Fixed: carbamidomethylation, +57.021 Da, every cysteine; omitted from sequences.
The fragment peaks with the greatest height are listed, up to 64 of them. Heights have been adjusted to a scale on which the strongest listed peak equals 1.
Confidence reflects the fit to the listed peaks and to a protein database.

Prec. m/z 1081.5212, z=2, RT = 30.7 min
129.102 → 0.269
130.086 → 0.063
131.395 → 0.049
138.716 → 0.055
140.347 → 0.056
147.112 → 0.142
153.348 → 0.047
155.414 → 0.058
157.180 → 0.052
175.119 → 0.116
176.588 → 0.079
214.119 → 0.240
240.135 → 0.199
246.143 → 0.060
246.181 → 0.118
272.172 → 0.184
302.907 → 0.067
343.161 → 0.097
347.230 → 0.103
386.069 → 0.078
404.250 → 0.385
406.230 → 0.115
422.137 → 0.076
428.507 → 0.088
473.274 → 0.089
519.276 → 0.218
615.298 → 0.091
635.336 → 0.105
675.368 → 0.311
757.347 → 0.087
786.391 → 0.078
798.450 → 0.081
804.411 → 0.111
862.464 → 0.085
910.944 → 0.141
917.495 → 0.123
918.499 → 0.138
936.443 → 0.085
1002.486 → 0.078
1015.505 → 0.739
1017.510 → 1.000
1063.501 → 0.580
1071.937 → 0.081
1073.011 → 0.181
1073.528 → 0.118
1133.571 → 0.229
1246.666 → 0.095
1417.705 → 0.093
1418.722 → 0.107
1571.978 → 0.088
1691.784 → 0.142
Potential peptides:
1. VNEKNCGNLSEIEGVDGTVK, 99%
Mods: only the fixed ones
Molecular formula: C88H148N26O35S
Calculated monoisotopic mass: 2161.0321 Da
Precursor mass error: -2.0 ppm
Backbone bonds with an ion: 13 of 19
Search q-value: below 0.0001
Observed mass: 2161.028 Da
Peaks accounted for:
129.102 → 0.269 "y1-H2O"
130.086 → 0.063 "y1-NH3"
131.395 → 0.049 "unassigned"
138.716 → 0.055 "unassigned"
140.347 → 0.056 "unassigned"
147.112 → 0.142 "y1"
153.348 → 0.047 "unassigned"
155.414 → 0.058 "unassigned"
157.180 → 0.052 "unassigned"
175.119 → 0.116 "unassigned"
176.588 → 0.079 "unassigned"
214.119 → 0.240 "b2"
240.135 → 0.199 "unassigned"
246.143 → 0.060 "unassigned"
246.181 → 0.118 "y2"
272.172 → 0.184 "unassigned"
302.907 → 0.067 "unassigned"
343.161 → 0.097 "b3"
347.230 → 0.103 "y3"
386.069 → 0.078 "unassigned"
404.250 → 0.385 "y4"
406.230 → 0.115 "unassigned"
422.137 → 0.076 "unassigned"
428.507 → 0.088 "unassigned"
473.274 → 0.089 "unassigned"
519.276 → 0.218 "y5"
615.298 → 0.091 "unassigned"
635.336 → 0.105 "unassigned"
675.368 → 0.311 "y7"
757.347 → 0.087 "unassigned"
786.391 → 0.078 "y8-H2O"
798.450 → 0.081 "unassigned"
804.411 → 0.111 "y8"
862.464 → 0.085 "unassigned"
910.944 → 0.141 "unassigned"
917.495 → 0.123 "y9"
918.499 → 0.138 "y9 13C"
936.443 → 0.085 "unassigned"
1002.486 → 0.078 "unassigned"
1015.505 → 0.739 "unassigned"
1017.510 → 1.000 "unassigned"
1063.501 → 0.580 "unassigned"
1071.937 → 0.081 "unassigned"
1073.011 → 0.181 "parent-NH3++"
1073.528 → 0.118 "unassigned"
1133.571 → 0.229 "y11"
1246.666 → 0.095 "unassigned"
1417.705 → 0.093 "y14"
1418.722 → 0.107 "unassigned"
1571.978 → 0.088 "unassigned"
1691.784 → 0.142 "y16"

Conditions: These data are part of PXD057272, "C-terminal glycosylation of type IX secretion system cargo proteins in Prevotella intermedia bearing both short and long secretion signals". In terms of species, the sample is from Prevotella intermedia ATCC 25611 = DSM 20706. Sample conditions: strain: ATCC 25611; medium: brain-heart infusion and tryptic soy broth with hemin, vitamin K and cysteine; time: 24 h growth. Peptides were generated by digestion with trypsin. Spectra were acquired on Orbitrap Fusion Lumos.